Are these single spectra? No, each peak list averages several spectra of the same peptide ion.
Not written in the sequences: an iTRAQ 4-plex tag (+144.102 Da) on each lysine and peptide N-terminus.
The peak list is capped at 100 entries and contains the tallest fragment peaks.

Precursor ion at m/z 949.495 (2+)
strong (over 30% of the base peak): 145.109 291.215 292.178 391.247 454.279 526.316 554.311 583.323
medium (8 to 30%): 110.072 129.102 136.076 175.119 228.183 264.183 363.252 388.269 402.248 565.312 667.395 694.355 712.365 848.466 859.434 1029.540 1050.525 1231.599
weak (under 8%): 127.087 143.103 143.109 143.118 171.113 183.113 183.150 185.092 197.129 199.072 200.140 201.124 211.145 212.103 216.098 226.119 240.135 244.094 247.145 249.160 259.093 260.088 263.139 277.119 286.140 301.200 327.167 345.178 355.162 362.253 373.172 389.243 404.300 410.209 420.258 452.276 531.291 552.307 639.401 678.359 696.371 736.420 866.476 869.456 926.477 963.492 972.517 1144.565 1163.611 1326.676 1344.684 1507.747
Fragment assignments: {"454.279": "y2 +KY", "583.323": "y3 +E", "712.365": "y4 +E", "859.434": "y5 +F", "972.517": "y6 +L", "1029.540": "y7 +G", "1144.565": "y8 +D", "1231.599": "y9 +S", "1344.684": "y10 +I", "1507.747": "y11 +Y", "292.178": "b1 +F", "391.247": "b2 +V", "554.311": "b3 +Y", "667.395": "b4 +I", "869.456": "b6 +SD", "926.477": "b7 +G", "565.312": "y3-H2O", "694.355": "y4-H2O", "1326.676": "y10-H2O", "736.420": "b5-H2O", "264.183": "a1", "363.252": "a2", "526.316": "a3", "639.401": "a4", "143.118": "internal GL-CO", "171.113": "internal GL", "183.113": "internal IS-H2O", "201.124": "internal IS", "259.093": "internal EE", "260.088": "internal SDG", "263.139": "internal VY", "277.119": "internal FE", "286.140": "internal DGL", "373.172": "internal ISDG", "402.248": "internal EK", "531.291": "internal EEK", "678.359": "internal FEEK", "136.076": "imm. Y", "145.109": "cleaved tag"}
Best match: FVYISDGLFEEKY, high
Modifications: only the fixed ones
Chemical formula: C86[13C]6H132N16[15N]2O25
Calculated monoisotopic mass: 1896.9753 Da
Matched intensity: 75%
Cleavages seen: 11 of 12
Protein: Translationally-controlled tumor protein homolog (TCTP, Q8I3Z5)
Protein's organism: Plasmodium falciparum
Residues the ladder does not order: K12-Y13

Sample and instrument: Material from Plasmodium falciparum was analysed. Fragmentation technique: HCD.